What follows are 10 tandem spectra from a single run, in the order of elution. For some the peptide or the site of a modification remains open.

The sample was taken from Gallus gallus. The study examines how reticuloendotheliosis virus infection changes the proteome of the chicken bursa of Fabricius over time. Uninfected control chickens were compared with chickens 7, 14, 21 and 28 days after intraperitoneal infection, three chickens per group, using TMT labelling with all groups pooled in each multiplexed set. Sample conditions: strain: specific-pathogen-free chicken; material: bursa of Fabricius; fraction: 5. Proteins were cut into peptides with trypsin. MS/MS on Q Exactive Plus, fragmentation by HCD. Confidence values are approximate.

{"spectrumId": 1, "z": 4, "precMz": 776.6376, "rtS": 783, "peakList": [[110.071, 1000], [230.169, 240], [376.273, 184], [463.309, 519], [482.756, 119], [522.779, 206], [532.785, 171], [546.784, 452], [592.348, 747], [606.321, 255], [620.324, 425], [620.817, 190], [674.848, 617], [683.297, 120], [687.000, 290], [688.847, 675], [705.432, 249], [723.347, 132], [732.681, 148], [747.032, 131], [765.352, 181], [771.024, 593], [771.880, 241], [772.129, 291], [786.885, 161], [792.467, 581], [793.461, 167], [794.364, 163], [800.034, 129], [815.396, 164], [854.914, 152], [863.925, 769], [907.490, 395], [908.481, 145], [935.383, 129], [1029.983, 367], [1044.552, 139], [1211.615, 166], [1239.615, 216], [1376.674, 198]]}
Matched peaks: 110.07 = immonium H; 230.17 = whole tag; 376.27 = y1; 463.31 = y2; 482.76 = b6(2+); 522.78 = y7(2+); 546.78 = b7(2+); 592.35 = y3; 620.32 = b8(2+); 687.00 = b16(3+); 688.85 = b9(2+); 705.43 = y4; 732.68 = b17(3+); 771.02 = b18(3+); 771.88 = parent-18(4+); 772.13 = parent-17(4+); 786.89 = y12(2+); 792.47 = y5; 800.03 = b19(3+); 815.40 = y13(2+); 854.91 = y14-18(2+); 863.93 = y14(2+); 907.49 = y6; 1029.98 = b16(2+); 1044.55 = y7; 1239.62 = b8; 1376.67 = b9
ID: [TMT6plex]-RTGYEQQFHPGPSQTDHDSLESK[TMT6plex] at M+1
Confidence: 99%
Share of listed intensity explained: 79%
Bonds covered: 13 of 22
Residues the ladder does not order: R1-Q6, P12-D16

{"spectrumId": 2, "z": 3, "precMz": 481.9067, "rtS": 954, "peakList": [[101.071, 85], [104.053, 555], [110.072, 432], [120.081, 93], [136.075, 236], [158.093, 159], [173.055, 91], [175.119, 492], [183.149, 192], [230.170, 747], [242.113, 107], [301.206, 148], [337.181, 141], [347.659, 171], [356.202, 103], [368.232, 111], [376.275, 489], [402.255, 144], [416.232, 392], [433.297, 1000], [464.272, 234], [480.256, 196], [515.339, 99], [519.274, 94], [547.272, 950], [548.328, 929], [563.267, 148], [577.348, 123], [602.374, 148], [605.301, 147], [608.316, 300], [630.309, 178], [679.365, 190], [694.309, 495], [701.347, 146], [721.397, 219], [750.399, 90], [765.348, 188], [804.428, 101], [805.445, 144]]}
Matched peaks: 104.05 = immonium M; 173.06 = int(N[Deamidated]G); 230.17 = whole tag; 376.28 = y1; 416.23 = b2; 433.30 = y2; 519.27 = a3; 547.27 = b3; 548.33 = y3; 630.31 = b4-64; 679.37 = y4; 694.31 = b4; 701.35 = b5-64; 750.40 = y5; 765.35 = b5
ID: [TMT6plex]-DAMM[Oxidation]AMN[Deamidated]GK[TMT6plex]
Confidence: 85%
Other possibilities: [TMT6plex]-DAM[Oxidation]MAMN[Deamidated]GK[TMT6plex] - 15%
Share of listed intensity explained: 59%
Bonds covered: 7 of 8
Residues the ladder does not order: D1-A2

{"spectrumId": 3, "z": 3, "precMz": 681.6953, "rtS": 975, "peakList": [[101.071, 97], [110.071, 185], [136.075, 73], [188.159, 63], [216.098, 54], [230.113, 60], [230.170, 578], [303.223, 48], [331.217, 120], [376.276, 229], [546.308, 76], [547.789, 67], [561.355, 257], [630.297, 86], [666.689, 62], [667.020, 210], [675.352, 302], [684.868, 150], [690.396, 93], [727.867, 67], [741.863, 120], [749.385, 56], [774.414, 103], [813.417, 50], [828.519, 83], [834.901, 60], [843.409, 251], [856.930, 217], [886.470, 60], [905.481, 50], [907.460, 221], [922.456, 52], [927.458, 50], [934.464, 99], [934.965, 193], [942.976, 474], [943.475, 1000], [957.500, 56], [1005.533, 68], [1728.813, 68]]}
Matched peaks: 101.07 = immonium Q; 230.17 = whole tag; 303.22 = a1; 331.22 = b1; 376.28 = y1; 546.31 = b3; 561.36 = y3; 675.35 = b4; 684.87 = y10(2+); 749.39 = y11(2+); 774.41 = b5; 813.42 = y12(2+); 856.93 = y13(2+); 927.46 = y6
ID: [TMT6plex]-TSQEVTQLSQEGQK[TMT6plex] + a sodium ion in place of a proton (+21.982 Da) (site open)
Confidence: 90%

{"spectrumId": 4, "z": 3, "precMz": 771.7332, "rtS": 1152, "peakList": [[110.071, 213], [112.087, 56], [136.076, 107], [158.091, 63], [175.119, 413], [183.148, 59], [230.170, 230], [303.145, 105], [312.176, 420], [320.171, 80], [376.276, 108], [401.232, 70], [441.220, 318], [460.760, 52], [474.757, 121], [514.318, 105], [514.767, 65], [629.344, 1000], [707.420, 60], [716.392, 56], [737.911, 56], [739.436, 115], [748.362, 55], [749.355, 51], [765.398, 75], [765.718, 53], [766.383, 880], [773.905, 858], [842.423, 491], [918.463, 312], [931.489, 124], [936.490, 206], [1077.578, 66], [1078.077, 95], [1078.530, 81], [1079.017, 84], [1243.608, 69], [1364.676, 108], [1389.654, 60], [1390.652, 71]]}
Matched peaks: 110.07 = immonium H; 112.09 = immonium R-17; 136.08 = immonium Y; 158.09 = y1-17; 175.12 = y1; 230.17 = whole tag; 312.18 = y2; 320.17 = int(YR); 401.23 = b2; 441.22 = y3; 474.76 = b6(2+); 514.32 = b3; 514.77 = b7-17(2+); 629.34 = b4; 716.39 = b11(2+); 749.36 = y6-17; 765.40 = parent-18(3+); 765.72 = parent-17(3+); 766.38 = y6; 773.91 = b12(2+); 842.42 = y14(2+); 931.49 = b6-17; 936.49 = b15(2+); 1364.68 = y12
ID: [TMT6plex]-GNLDYRPLTTADPIDEHR at M+1
Confidence: 99%
Share of listed intensity explained: 81%
Bonds covered: 9 of 17
Residues the ladder does not order: G1-N2, Y5-R6, P7-A11, P13-D15

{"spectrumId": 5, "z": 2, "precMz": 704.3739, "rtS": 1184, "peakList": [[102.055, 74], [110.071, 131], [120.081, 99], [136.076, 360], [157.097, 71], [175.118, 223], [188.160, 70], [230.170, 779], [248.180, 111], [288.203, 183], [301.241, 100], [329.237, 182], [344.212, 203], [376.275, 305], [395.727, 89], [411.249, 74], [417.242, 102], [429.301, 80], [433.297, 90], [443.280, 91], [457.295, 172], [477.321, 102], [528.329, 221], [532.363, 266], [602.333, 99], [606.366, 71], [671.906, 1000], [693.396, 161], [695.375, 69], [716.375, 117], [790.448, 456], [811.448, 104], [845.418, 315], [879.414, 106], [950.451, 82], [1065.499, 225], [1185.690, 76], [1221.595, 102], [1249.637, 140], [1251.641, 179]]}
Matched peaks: 102.06 = immonium E; 136.08 = immonium Y; 175.12 = y1; 230.17 = whole tag; 288.20 = y2; 344.21 = b1; 417.24 = y3; 429.30 = a2; 457.30 = b2; 528.33 = b3; 879.41 = y7; 950.45 = y8
ID: [TMT6plex]-NLAPYSDELR at M+1
Confidence: 90%
Share of listed intensity explained: 35%
Bonds covered: 6 of 9
Residues the ladder does not order: P4-D7

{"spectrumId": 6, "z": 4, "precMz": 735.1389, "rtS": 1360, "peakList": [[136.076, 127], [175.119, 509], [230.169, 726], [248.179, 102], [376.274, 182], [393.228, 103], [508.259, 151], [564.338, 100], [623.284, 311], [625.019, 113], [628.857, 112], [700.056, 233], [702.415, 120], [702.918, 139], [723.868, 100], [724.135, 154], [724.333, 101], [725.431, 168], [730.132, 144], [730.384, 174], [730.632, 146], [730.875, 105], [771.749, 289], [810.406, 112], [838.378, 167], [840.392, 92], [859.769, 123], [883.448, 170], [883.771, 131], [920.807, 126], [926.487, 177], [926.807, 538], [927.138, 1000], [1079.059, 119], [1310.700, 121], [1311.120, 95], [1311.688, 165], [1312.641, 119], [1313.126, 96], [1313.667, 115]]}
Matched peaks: 136.08 = immonium Y; 175.12 = y1; 230.17 = whole tag; 393.23 = b1; 508.26 = b2; 564.34 = y7(2+); 623.28 = b3; 628.86 = y8(2+); 700.06 = y13(3+); 724.33 = b4; 730.13 = parent-18(4+); 730.38 = parent-17(4+); 730.63 = parent-17(4+)+i; 771.75 = y15(3+); 838.38 = b5; 859.77 = b15(3+); 883.45 = b16(3+)
ID: [TMT6plex]-YDDTNPEK[TMT6plex]EEEK[TMT6plex]YFTAIR at M+2
Confidence: 99%
Share of listed intensity explained: 47%
Bonds covered: 10 of 17
Residues the ladder does not order: P6-E10, K12-T15

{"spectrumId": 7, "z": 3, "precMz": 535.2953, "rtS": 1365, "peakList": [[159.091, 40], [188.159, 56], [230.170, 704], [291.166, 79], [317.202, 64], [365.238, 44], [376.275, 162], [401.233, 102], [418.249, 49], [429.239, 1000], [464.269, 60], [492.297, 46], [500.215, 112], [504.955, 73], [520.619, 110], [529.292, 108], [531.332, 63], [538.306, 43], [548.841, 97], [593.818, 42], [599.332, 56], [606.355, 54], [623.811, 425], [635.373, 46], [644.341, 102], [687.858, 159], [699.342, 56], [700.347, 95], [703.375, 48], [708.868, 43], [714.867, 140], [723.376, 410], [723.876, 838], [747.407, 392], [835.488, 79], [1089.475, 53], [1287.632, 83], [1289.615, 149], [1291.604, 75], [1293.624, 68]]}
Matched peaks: 230.17 = whole tag; 317.20 = b1; 376.28 = y1; 418.25 = b2; 529.29 = parent-18(3+); 531.33 = b3; 593.82 = y8(2+); 635.37 = y3; 644.34 = y9(2+); 835.49 = y5
ID: [TMT6plex]-STLTDSLVC[Carbamidomethyl]K[TMT6plex] plus a sodium ion in place of a proton (+21.982 Da), site not determined
Confidence: 40%

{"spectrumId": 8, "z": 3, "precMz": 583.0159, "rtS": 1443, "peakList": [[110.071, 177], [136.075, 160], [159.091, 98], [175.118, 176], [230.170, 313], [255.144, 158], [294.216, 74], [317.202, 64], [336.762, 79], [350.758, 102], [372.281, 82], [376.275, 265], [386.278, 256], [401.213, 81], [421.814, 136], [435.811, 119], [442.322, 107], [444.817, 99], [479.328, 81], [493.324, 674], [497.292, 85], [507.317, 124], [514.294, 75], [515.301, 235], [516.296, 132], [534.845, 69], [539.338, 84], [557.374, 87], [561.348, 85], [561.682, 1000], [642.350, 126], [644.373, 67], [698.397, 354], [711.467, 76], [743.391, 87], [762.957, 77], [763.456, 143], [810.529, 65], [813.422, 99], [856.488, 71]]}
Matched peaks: 175.12 = y1; 230.17 = whole tag; 255.14 = y2-17; 294.22 = b1(2+); 350.76 = b2(2+); 386.28 = b3(2+); 435.81 = b4(2+); 493.32 = b5(2+); 516.30 = y4; 561.68 = parent-64(3+); 698.40 = y6-64; 813.42 = y7-64
ID: [TMT6plex]-K[TMT6plex]LAVN[Deamidated]M[Oxidation]VPFPR
Confidence: 99%
Share of listed intensity explained: 54%
Bonds covered: 7 of 10
Residues the ladder does not order: M6-V7, P8-P10

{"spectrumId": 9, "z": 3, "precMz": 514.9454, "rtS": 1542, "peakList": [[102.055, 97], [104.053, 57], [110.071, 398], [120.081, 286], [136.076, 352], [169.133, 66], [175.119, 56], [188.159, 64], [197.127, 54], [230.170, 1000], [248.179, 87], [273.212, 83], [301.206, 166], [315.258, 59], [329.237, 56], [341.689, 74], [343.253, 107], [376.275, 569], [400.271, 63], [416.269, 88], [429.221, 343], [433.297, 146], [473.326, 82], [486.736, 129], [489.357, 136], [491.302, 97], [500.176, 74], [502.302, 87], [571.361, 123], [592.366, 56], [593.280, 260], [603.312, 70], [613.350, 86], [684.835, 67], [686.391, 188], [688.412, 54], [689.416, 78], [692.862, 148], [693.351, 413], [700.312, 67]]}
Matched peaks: 104.05 = immonium M; 230.17 = whole tag; 315.26 = a1; 343.25 = b1; 376.28 = y1; 429.22 = y6(2+); 486.74 = y7(2+); 571.36 = b3; 686.39 = b4
ID: [TMT6plex]-LLDDAMAADK[TMT6plex] with a sodium ion in place of a proton (+21.982 Da); the site is not settled
Confidence: 30%

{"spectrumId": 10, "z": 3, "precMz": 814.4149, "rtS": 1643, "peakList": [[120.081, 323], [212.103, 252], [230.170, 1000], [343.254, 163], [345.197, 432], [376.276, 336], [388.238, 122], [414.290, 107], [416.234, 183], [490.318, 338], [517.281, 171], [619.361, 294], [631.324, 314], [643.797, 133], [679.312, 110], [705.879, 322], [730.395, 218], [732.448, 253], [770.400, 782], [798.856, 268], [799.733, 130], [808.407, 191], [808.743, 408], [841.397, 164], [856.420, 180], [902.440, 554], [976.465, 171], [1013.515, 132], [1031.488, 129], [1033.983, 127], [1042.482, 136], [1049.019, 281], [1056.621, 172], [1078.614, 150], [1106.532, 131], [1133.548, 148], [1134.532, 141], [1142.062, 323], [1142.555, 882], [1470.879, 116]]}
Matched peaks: none made
ID: unassigned